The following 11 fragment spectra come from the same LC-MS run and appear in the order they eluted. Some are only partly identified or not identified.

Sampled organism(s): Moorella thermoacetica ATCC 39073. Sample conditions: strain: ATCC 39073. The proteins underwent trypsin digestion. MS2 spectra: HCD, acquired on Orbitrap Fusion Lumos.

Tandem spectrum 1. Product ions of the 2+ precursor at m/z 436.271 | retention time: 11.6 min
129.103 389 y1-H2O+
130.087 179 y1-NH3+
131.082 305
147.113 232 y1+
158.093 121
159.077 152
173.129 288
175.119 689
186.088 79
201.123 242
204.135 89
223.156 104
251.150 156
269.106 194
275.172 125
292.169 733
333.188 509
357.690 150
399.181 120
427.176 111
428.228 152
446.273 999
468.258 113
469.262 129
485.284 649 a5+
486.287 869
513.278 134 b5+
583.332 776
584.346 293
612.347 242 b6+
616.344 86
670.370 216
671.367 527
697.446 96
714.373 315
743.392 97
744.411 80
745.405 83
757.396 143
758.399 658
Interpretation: RVEAGVIK, probability 70%; or another sequence or form, probability 30%
Probable second peptide in the scan: SAMHLASR (2+, m/z 436.72): b2+ 159.077, y1+ 175.119, y3+ 333.188, b4+ 427.176, y4+ 446.273, y5+ 583.332, y6+ 714.373

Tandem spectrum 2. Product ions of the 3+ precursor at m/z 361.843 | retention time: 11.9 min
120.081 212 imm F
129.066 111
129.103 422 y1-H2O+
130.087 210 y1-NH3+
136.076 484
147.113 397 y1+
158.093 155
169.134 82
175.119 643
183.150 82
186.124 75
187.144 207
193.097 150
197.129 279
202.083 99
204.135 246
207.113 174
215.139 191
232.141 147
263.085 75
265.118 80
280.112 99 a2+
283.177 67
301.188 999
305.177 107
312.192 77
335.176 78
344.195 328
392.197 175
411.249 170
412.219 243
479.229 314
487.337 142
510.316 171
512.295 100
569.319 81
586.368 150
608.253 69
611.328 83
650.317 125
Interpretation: C(+57.02)FSGEEVKK, probability 25%; or another sequence or form, probability 75%

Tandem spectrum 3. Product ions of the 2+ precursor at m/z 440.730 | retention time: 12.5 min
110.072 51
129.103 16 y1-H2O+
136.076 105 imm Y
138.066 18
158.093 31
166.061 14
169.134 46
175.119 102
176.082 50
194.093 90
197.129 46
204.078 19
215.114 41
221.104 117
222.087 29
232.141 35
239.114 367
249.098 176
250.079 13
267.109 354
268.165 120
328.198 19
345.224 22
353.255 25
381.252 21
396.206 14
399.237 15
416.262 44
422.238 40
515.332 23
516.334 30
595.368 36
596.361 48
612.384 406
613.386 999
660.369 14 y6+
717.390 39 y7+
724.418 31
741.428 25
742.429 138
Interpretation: YGGTNQIK, probability 65%; or another sequence or form, probability 35%
Probable second peptide in the scan: HEPVAIGR (2+, m/z 439.75): y1+ 175.119, y2+ 232.141, b2+ 267.109, y3+ 345.224, y4+ 416.262, y5+ 515.332, y6+ 612.384, y7+ 741.428

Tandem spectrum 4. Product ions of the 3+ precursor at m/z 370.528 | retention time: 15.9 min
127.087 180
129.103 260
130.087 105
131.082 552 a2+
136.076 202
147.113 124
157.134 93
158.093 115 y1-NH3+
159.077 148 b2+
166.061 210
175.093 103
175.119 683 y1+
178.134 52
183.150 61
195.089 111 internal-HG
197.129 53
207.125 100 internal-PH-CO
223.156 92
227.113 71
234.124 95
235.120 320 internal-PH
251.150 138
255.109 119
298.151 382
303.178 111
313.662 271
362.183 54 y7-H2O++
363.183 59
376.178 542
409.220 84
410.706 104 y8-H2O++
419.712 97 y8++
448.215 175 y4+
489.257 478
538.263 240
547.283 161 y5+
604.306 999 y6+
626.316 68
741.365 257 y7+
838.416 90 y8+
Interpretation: SALPHGVASDR, probability 99%
Chemical formula: C46H76N16O16; Intensity explained: 49%

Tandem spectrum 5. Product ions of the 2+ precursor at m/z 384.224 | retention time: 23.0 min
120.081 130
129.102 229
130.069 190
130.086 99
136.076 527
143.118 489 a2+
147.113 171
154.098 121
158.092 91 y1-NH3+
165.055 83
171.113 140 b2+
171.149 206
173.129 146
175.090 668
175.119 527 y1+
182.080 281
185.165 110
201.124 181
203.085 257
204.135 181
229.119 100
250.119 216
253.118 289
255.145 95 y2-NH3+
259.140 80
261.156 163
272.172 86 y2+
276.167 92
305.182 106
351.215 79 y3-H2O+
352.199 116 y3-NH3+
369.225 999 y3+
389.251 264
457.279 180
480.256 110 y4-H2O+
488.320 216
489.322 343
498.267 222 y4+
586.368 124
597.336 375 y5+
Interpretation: GLVEPPR, probability 95%
Chemical formula: C34H58N10O10; Intensity explained: 37%

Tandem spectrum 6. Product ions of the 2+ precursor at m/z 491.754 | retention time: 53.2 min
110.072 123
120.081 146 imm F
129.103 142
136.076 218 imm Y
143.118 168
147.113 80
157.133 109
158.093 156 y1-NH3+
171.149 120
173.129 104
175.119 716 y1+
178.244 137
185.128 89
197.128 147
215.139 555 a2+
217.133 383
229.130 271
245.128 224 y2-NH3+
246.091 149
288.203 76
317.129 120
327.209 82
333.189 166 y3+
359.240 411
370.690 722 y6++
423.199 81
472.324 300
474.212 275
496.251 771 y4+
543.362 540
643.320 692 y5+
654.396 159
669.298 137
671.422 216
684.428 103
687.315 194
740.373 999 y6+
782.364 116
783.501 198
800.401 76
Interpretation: ELPFYASR, probability 95%
Chemical formula: C46H67N11O13; Intensity explained: 51%

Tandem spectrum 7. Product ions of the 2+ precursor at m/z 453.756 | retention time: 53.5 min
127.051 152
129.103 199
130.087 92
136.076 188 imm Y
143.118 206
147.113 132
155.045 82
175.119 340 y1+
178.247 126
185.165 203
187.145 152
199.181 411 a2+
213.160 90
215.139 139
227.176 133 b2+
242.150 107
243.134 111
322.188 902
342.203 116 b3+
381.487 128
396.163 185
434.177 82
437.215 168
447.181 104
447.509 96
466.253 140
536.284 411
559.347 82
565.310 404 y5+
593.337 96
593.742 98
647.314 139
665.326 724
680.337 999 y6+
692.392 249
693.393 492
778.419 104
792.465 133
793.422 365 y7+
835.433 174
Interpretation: ILDIGGYR, probability 65%; or another sequence or form, probability 35%

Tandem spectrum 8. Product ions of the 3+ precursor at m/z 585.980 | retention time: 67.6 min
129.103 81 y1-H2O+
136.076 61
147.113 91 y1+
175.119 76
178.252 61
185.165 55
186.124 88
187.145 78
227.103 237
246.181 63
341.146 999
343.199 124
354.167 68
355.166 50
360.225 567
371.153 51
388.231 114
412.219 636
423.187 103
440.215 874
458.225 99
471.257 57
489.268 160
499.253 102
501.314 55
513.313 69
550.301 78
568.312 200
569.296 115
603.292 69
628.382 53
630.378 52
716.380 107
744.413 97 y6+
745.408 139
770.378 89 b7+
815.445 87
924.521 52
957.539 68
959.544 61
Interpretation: DRELAGQLELQLENK, probability 55%; or another sequence or form, probability 45%

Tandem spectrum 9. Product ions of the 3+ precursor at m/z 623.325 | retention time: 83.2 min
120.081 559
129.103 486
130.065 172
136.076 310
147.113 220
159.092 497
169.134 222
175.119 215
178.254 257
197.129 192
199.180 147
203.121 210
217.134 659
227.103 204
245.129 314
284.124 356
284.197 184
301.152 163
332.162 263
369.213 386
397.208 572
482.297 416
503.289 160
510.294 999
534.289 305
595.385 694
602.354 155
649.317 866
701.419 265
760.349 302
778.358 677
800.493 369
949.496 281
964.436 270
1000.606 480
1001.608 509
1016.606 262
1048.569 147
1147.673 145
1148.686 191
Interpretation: no confident match

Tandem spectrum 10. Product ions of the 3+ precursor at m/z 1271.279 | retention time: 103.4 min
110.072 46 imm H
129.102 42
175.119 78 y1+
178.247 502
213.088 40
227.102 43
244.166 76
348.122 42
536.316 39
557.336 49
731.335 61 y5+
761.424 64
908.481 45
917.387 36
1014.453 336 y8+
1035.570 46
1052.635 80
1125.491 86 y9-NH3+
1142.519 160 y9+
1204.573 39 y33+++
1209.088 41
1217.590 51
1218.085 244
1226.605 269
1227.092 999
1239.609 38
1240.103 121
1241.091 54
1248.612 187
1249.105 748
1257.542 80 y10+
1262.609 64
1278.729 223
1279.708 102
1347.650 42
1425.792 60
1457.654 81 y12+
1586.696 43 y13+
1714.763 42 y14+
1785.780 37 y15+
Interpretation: LSMDSATGGVSIPIHQSVVFAQESLDQPGEYEYTR, probability 90%
Chemical formula: C166H255N43O58S; Intensity explained: 20%

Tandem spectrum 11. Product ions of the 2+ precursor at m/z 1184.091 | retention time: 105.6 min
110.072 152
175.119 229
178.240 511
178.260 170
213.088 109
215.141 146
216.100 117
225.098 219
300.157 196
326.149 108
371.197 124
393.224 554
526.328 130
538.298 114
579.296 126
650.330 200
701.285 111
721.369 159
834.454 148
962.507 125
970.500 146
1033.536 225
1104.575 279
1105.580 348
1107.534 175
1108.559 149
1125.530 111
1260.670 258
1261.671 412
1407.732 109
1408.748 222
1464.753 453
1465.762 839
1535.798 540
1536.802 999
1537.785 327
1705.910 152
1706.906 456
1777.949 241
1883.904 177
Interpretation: none found
Seems to contain ions of: SGTENTAGIAGFGVAAQLAAADFAR (2+, m/z 1183.59): y1+ 175.119, y3+ 393.224, y6+ 650.330, y9+ 962.507, y10+ 1033.536, y11+ 1104.575, y13+ 1260.670, y14+ 1407.732, y15+ 1464.753, y16+ 1535.798, y18+ 1705.910